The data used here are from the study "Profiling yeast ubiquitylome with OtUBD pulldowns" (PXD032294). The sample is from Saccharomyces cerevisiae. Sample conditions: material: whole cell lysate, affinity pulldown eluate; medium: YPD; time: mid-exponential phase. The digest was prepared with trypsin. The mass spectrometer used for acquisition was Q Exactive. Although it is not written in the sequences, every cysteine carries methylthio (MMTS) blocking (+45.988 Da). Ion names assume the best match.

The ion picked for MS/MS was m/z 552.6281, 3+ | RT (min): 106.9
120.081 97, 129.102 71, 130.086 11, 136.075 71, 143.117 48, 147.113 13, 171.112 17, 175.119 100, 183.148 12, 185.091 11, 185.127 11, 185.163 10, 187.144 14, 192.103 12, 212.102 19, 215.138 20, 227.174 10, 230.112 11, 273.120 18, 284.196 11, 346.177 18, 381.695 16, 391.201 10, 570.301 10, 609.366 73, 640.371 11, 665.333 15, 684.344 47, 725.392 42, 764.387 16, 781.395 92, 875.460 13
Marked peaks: 175.119 (y1); 120.081 (imm(F)); 781.395 (y6); 684.344 (y5); 212.102 (PN internal); 764.387 (y13^2); 381.695 (b7^2); 665.333 (b6); 570.301 (y4); 391.201 (y6^2)
Possible peptides: {"KHNVDAPIPNFFTR": "99%"}
Chemical formula: C76H114N22O20
Calculated monoisotopic mass: 1654.8580 Da
Error: +2.7 ppm
Intensity explained: 44%
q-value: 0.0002
Protein's organism: Saccharomyces cerevisiae
Neutral mass: 1654.862 Da
Residues the ladder does not order: H2-A6, F11-T13